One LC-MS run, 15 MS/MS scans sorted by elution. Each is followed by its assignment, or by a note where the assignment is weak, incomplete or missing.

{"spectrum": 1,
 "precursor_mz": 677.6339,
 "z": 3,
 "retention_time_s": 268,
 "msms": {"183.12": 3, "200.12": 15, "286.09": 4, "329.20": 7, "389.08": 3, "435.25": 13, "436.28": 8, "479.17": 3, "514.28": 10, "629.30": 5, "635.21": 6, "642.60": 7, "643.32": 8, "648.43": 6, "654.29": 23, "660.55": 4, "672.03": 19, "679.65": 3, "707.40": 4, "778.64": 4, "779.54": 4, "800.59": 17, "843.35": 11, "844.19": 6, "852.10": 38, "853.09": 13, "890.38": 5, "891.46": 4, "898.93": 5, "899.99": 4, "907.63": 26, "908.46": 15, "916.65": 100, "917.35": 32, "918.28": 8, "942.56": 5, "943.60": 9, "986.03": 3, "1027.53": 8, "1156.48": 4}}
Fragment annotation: 890.38 y7 | 1027.53 y8 | 514.28 y8++ | 1156.48 y9 | 707.40 y11++ | 800.59 y12++ | 852.10 y13++ | 916.65 y14++ | 654.29 y15+++ | 200.12 b2 | 778.64 b12++ | 907.63 y14-H2O++ | 183.12 b2-NH3 | 672.03 parent-H2O+++
Ranking:
#1 AKECWEQEHEEREAEK, 99%
Modified residues: none | Chemical formula: C84H127N25O32S | Source protein: Troponin I, slow skeletal muscle (TNNI1, P19237)

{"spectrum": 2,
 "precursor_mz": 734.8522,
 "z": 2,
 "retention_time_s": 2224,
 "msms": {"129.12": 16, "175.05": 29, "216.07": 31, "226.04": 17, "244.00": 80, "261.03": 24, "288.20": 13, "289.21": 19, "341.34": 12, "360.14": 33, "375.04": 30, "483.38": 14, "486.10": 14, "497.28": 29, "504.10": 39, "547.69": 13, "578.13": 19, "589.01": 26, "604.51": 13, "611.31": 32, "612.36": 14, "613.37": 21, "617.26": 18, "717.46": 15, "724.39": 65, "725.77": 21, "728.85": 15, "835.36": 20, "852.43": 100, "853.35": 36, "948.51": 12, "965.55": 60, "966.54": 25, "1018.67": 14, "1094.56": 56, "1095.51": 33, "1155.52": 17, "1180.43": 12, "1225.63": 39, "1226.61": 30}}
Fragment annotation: 175.05 y1 | 289.21 y2 | 360.14 y3 | 497.28 y4 | 611.31 y5 | 724.39 y6 | 852.43 y7 | 965.55 y8 | 483.38 y8++ | 1094.56 y9 | 547.69 y9++ | 1225.63 y10 | 613.37 y10++ | 244.00 b2 | 375.04 b3 | 504.10 b4 | 617.26 b5 | 1180.43 b10 | 835.36 y7-NH3 | 948.51 y8-NH3 | 604.51 y10-H2O++ | 226.04 b2-H2O | 486.10 b4-H2O | 216.07 a2 | 725.77 parent-H2O++ | 612.36 y5 M+1 | 853.35 y7 M+1 | 966.54 y8 M+1 | 1095.51 y9 M+1 | 1226.61 y10 M+1
Ranking:
#1 NEMEIQLNHANR, 99%
Modified residues: none | Chemical formula: C59H97N21O21S

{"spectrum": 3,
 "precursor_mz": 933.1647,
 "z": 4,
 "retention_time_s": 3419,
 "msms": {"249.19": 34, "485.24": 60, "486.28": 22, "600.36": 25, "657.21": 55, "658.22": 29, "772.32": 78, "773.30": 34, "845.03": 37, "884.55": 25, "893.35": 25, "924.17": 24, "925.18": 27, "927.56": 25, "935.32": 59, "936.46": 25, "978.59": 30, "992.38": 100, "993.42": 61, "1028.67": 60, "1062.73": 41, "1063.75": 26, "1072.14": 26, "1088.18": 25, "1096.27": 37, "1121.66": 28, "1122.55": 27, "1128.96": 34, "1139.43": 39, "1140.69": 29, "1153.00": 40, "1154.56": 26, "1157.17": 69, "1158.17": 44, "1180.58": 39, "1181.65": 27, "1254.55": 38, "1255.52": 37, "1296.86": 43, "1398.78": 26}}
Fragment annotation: 485.24 y3 | 600.36 y4 | 657.21 y5 | 772.32 y6 | 935.32 y7 | 992.38 y8 | 1139.43 y9 | 1254.55 y10 | 1154.56 b13 | 845.03 b19++ | 893.35 b20++ | 978.59 b22++ | 1128.96 b26++ | 1157.17 b27++ | 884.55 b20-H2O++ | 486.28 y3 M+1 | 658.22 y5 M+1 | 773.30 y6 M+1 | 936.46 y7 M+1 | 993.42 y8 M+1 | 1255.52 y10 M+1
Ranking:
#1 GPQGHQGPAGPP(+15.99)GPP(+15.99)GPP(+15.99)GPP(+15.99)GVSGGGYDFGYDGDFYR, 25%
#2 something unlisted, 75%

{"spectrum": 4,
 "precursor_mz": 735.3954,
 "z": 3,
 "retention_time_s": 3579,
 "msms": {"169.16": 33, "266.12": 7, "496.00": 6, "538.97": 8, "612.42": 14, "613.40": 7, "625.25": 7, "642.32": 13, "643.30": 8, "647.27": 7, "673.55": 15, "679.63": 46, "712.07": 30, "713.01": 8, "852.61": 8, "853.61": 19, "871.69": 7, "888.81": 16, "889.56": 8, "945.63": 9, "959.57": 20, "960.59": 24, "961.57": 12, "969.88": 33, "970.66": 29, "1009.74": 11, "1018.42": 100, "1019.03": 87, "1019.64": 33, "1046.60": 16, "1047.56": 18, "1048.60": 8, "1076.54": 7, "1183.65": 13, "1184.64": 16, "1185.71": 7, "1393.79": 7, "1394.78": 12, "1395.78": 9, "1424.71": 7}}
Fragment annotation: 612.42 y6 | 959.57 y9 | 1046.60 y10 | 1183.65 y11 | 1393.79 y13 | 969.88 y18++ | 647.27 y18+++ | 1018.42 y19++ | 679.63 y19+++ | 712.07 y20+++ | 169.16 b2 | 266.12 b3 | 1009.74 y19-H2O++ | 613.40 y6 M+1
Ranking:
#1 APPPVAYN(+0.98)PIHSPSYPLAALK, 60%
#2 something unlisted, 40%

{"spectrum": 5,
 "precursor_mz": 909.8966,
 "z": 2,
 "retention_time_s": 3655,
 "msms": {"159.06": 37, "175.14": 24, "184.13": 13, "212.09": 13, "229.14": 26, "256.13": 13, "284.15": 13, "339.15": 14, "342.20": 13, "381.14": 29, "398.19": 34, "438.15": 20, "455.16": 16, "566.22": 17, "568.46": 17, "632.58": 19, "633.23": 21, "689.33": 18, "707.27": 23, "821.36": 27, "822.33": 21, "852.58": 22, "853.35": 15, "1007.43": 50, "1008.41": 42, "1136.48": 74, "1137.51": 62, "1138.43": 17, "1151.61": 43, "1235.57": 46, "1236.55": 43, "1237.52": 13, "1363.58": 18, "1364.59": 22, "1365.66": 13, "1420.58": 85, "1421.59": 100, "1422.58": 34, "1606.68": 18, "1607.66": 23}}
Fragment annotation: 175.14 y1 | 707.27 y6 | 822.33 y7 | 1008.41 y8 | 1137.51 y9 | 1236.55 y10 | 1364.59 y11 | 1421.59 y12 | 1607.66 y13 | 212.09 b2 | 398.19 b3 | 455.16 b4 | 633.23 y5-NH3 | 689.33 y6-H2O | 381.14 b3-NH3 | 438.15 b4-NH3 | 566.22 b5-NH3 | 184.13 a2 | 159.06 imm. W | 1138.43 y9 M+1 | 1237.52 y10 M+1 | 1365.66 y11 M+1 | 1422.58 y12 M+1
Ranking:
#1 NPWGQVEWN(+0.98)GSWSDR, 65%
#2 NPWGQ(+0.98)VEWNGSWSDR, 20%
Too few site-determining ions to place the modification firmly.
Source protein: Calpain-3 (CAPN3, P20807)

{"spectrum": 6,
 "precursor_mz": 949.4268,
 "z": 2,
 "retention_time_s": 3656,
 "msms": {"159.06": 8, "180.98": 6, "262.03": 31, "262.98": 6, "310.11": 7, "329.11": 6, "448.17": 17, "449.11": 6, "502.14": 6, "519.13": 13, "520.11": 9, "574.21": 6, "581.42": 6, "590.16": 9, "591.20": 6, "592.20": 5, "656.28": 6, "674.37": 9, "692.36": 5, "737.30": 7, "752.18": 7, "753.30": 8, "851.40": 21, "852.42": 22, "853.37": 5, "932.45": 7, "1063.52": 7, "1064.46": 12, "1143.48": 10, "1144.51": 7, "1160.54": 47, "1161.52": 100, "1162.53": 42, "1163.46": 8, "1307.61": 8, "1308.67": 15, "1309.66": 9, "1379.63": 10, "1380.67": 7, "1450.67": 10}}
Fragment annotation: 310.11 y2 | 753.30 y7 | 852.42 y8 | 1064.46 y10 | 1161.52 y11 | 581.42 y11++ | 1308.67 y12 | 1379.63 y13 | 1450.67 y14 | 262.03 b2 | 448.17 b3 | 519.13 b4 | 590.16 b5 | 737.30 b6 | 1143.48 y11-H2O | 502.14 b4-NH3 | 159.06 imm. W | 449.11 b3 M+1 | 853.37 y8 M+1 | 1162.53 y11 M+1 | 1309.66 y12 M+1 | 1380.67 y13 M+1
Ranking:
#1 NM(+15.99)WAAFPPDVGGN(+0.98)VDYK, 85%
#2 something unlisted, 15%
Modified residues: oxidation on M2 and deamidation on N13 | Chemical formula: C86H120N20O27S | Source protein: Myosin regulatory light chain 11 (MYL11, Q96A32)

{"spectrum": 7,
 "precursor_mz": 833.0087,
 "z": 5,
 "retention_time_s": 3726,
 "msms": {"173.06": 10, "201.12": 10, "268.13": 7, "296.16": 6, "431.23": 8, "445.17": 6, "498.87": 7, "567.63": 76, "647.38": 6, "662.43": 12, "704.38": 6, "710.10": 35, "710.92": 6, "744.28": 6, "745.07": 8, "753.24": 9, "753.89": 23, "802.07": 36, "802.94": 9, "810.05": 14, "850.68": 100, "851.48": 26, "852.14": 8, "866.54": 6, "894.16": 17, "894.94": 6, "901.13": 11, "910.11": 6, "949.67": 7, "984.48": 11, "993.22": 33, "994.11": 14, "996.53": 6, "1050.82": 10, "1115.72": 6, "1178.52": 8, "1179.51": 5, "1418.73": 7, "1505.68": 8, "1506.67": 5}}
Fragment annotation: 431.23 y4 | 647.38 y6 | 996.53 y9 | 498.87 y9++ | 1418.73 y13 | 710.10 y13++ | 1505.68 y14 | 802.07 y15++ | 850.68 y16++ | 894.16 y17++ | 993.22 y19++ | 1050.82 y20++ | 201.12 b2 | 445.17 b4 | 753.89 b15++ | 173.06 a2
Ranking:
#1 AEN(+0.98)EAGVGHPSEPTEILSIEDPTSPPSPPLDLHVTDAGRK, 80%
#2 something unlisted, 20%

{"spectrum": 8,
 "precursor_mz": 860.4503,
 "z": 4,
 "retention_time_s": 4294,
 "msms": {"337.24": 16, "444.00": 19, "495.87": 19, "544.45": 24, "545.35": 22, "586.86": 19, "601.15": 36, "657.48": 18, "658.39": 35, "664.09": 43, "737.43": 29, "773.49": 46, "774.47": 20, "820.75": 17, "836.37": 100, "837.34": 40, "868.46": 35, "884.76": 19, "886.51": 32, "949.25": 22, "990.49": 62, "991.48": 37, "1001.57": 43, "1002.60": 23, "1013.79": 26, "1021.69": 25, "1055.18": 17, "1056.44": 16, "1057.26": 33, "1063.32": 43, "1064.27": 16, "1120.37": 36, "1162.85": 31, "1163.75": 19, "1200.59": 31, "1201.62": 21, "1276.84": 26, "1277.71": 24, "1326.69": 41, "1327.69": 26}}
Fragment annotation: none made
Ranking: no peptide assigned

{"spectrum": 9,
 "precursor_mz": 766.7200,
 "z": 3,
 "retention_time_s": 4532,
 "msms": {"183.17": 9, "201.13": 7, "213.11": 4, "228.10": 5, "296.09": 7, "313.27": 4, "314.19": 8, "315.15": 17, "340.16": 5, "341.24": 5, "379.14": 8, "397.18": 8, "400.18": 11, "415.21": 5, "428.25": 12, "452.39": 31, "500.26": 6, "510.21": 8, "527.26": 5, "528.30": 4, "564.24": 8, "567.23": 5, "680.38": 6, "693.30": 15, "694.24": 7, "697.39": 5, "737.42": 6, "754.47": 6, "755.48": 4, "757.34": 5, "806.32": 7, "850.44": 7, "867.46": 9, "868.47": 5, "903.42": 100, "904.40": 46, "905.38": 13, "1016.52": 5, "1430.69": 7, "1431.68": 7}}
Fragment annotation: 564.24 y4 | 693.30 y5 | 806.32 y6 | 903.42 y7 | 452.39 y7++ | 1016.52 y8 | 1430.69 y12 | 201.13 b2 | 315.15 b3 | 428.25 b4 | 527.26 b5 | 697.39 b7 | 754.47 b8 | 867.46 b9 | 183.17 b2-H2O | 510.21 b5-NH3 | 567.23 b6-NH3 | 680.38 b7-NH3 | 850.44 b9-NH3 | 400.18 a4 | 694.24 y5 M+1 | 755.48 b8 M+1 | 868.47 b9 M+1 | 904.40 y7 M+1 | 1431.68 y12 M+1
Ranking:
#1 AENIVGLGLPDTTIPIEC(+57.02)QEK with an M+1 precursor, 55%
#2 something unlisted, 45%

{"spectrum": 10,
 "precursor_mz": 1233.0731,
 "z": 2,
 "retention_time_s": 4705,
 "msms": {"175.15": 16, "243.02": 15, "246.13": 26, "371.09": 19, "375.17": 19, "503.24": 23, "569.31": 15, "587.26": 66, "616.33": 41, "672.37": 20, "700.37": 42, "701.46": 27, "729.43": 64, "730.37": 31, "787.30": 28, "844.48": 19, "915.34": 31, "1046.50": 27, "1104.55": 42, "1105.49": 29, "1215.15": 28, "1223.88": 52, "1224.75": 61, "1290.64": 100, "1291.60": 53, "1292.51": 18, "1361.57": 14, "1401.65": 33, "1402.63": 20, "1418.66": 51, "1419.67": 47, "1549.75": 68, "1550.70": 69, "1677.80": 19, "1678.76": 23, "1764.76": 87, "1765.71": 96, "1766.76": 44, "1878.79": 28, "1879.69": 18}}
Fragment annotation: 175.15 y1 | 246.13 y2 | 375.17 y3 | 503.24 y4 | 616.33 y5 | 729.43 y6 | 844.48 y7 | 1104.55 y9 | 1290.64 y11 | 1419.67 y12 | 1550.70 y13 | 1678.76 y14 | 1878.79 y16 | 371.09 b3 | 587.26 b5 | 700.37 b6 | 787.30 b7 | 915.34 b8 | 1046.50 b9 | 1361.57 b12 | 569.31 b5-H2O | 672.37 a6 | 1223.88 parent-H2O++ | 730.37 y6 M+1 | 1105.49 y9 M+1 | 1291.60 y11 M+1 | 1879.69 y16 M+1
Ranking:
#1 KLETDISQMQ(+0.98)GEMEDILQEAR, 90%
Modified residues: deamidation on Q10 | Chemical formula: C101H169N27O40S2 | Source protein: Myosin-2 (MYH2, Q9UKX2)

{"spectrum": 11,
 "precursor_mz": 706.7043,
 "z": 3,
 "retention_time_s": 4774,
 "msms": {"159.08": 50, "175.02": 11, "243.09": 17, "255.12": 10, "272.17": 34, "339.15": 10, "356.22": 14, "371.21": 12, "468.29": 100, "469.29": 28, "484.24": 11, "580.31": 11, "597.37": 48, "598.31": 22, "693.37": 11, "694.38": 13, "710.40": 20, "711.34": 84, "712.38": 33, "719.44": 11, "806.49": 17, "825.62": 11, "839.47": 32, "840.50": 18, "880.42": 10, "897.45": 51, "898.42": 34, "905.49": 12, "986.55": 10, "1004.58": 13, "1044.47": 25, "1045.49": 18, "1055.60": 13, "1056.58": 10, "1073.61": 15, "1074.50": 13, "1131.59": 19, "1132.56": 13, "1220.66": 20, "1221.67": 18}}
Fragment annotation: 175.02 y1 | 272.17 y2 | 468.29 y4 | 711.34 y6 | 897.45 y7 | 1044.47 y8 | 1131.59 y9 | 243.09 b2 | 484.24 b4 | 710.40 b6 | 839.47 b7 | 986.55 b8 | 1073.61 b9 | 1220.66 b10 | 825.62 b13++ | 255.12 y2-NH3 | 694.38 y6-NH3 | 880.42 y7-NH3 | 1055.60 b9-H2O | 356.22 y6++ or b6++ | 371.21 y3 or b3 | 580.31 b5-NH3 or y5-NH3 | 597.37 y5 or b5 | 693.37 y6-H2O or b6-NH3 | 159.08 imm. W | 469.29 y4 M+1 | 712.38 y6 M+1 | 840.50 b7 M+1 | 898.42 y7 M+1 | 1045.49 y8 M+1 | 1056.58 b9-H2O M+1 | 1074.50 b9 M+1 | 1132.56 y9 M+1 | 1221.67 b10 M+1
Ranking:
#1 KNQLLLEFSFWNEPVPR with an M+1 precursor, 30%
#2 KN(+0.98)QLLLEFSFWNEPVPR, 15%
#3 KNQLLLEFSFWN(+0.98)EPVPR, 10%
#4 KNQ(+0.98)LLLEFSFWNEPVPR, 5%
#5 something unlisted, 40%

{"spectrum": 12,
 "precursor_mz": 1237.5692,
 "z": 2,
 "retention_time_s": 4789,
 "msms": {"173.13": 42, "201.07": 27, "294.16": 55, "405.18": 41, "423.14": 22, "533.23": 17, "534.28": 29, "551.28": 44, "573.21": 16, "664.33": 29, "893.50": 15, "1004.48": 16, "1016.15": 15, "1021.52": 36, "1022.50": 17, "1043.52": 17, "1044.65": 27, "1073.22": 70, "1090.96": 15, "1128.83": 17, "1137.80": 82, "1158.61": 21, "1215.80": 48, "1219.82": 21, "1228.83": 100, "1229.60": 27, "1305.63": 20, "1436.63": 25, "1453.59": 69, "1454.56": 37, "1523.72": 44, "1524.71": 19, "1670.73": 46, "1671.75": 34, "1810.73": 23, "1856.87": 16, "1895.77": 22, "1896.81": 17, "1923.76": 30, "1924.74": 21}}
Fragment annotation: 294.16 y2 | 423.14 y3 | 551.28 y4 | 664.33 y5 | 893.50 y7 | 1021.52 y8 | 1158.61 y9 | 1305.63 y10 | 1436.63 y11 | 1523.72 y12 | 1670.73 y13 | 1856.87 y15 | 1016.15 y17++ | 1044.65 y18++ | 1073.22 y19++ | 1137.80 y20++ | 201.07 b2 | 1453.59 b14 | 1810.73 b17 | 1923.76 b18 | 405.18 y3-H2O | 533.23 y4-H2O | 534.28 y4-NH3 | 1004.48 y8-NH3 | 173.13 a2 | 1895.77 a18 | 1228.83 parent-H2O++ | 1022.50 y8 M+1 | 1454.56 b14 M+1 | 1524.71 y12 M+1 | 1671.75 y13 M+1 | 1924.74 b18 M+1
Ranking:
#1 TVEGGSSSVFSMFDQTQIQEFK, carrying a sodium ion in place of a proton (+21.982 Da) at an undetermined site, 90%
Source protein: Myosin regulatory light chain 11 (MYL11, Q96A32)

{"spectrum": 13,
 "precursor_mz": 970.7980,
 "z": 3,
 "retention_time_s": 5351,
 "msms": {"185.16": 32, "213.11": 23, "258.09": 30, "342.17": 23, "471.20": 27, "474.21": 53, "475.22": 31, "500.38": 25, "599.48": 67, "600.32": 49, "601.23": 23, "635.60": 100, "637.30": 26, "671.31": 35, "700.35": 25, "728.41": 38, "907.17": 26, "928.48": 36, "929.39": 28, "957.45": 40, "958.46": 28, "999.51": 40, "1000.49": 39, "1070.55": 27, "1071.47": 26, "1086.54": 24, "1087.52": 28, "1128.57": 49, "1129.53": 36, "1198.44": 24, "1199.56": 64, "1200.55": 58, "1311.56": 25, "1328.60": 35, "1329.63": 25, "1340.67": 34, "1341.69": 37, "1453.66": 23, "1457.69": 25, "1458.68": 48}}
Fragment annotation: 599.48 y5 | 728.41 y6 | 928.48 y8 | 999.51 y9 | 500.38 y9++ | 1128.57 y10 | 1199.56 y11 | 1328.60 y12 | 1457.69 y13 | 700.35 y19+++ | 471.20 b8++ | 635.60 b11++ | 1340.67 b12 | 671.31 b12++ | 1453.66 b13 | 1311.56 y12-NH3 | 1129.53 y10 M+1 | 1200.55 y11 M+1 | 1329.63 y12 M+1
Ranking:
#1 QLE(-18.01)AEKMELQSALEEAEASLEHEEGK, 10%
#2 QLEAE(-18.01)KMELQSALEEAEASLEHEEGK, 10%
#3 QLEAEKME(-18.01)LQSALEEAEASLEHEEGK, 10%
#4 QLEAEKMELQS(-18.01)ALEEAEASLEHEEGK, 5%
#5 something unlisted, 65%
Too few site-determining ions to place the modification firmly.

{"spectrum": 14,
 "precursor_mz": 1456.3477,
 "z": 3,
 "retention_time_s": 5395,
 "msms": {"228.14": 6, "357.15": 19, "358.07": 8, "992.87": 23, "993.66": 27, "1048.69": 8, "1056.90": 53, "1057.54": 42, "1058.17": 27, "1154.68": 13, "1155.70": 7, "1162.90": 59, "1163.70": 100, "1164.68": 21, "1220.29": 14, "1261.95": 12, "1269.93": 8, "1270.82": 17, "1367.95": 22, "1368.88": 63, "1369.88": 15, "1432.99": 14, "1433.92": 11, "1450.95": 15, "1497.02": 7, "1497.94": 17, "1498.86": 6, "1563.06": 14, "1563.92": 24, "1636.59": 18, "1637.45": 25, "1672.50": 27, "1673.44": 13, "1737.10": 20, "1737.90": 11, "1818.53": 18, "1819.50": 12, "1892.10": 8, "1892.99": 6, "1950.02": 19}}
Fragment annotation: 1056.90 y17++ | 1162.90 y19++ | 1269.93 y21++ | 1367.95 y23++ | 1432.99 y24++ | 1497.02 y25++ | 1563.06 y26++ | 1636.59 y27++ | 228.14 b2 | 357.15 b3 | 1950.02 b33++
Ranking:
#1 LNEIDFYEAFMEEPVTIPDKPNSEEEIVN(+0.98)FVEEHRR with an M+1 precursor, 50%
#2 LNEIDFYEAFMEEPVTIPDKPN(+0.98)SEEEIVNFVEEHRR with an M+1 precursor, 40%
Source protein: Calsequestrin-1 (CASQ1, P31415)

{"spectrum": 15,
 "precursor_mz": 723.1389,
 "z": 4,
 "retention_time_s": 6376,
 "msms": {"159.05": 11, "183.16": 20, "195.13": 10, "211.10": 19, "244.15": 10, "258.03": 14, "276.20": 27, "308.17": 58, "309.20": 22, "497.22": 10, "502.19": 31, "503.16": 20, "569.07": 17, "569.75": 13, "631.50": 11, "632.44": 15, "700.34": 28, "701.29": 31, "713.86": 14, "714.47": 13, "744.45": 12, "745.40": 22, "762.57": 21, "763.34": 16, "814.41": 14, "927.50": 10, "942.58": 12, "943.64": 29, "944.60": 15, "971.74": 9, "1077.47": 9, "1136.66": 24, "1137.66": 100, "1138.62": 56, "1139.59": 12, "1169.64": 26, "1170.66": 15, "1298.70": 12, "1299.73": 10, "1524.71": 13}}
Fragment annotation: 276.20 y2 | 195.13 y3++ | 632.44 y10++ | 713.86 y11++ | 762.57 y12++ | 971.74 y16++ | 244.15 b3 | 258.03 y2-H2O | 745.40 y6-H2O | 159.05 a2
Ranking:
#1 SVGLPIGLPLSSMIPYTHFDVQFLEK with an M+1 precursor, 90%
Modified residues: none | Chemical formula: C136H210N30O37S | Source protein: Myomesin-2 (MYOM2, P54296)

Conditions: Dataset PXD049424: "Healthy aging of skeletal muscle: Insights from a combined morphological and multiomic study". Taxonomy: Homo sapiens. The sample: material: skeletal muscle biopsy; clinical group: healthy (no neuromuscular disorder); extract: whole tissue protein lysate, tryptic digest. The protease used was trypsin. Run on Orbitrap Fusion Lumos, fragmented with HCD. The fragment scans are low resolution (about ±0.5 m/z).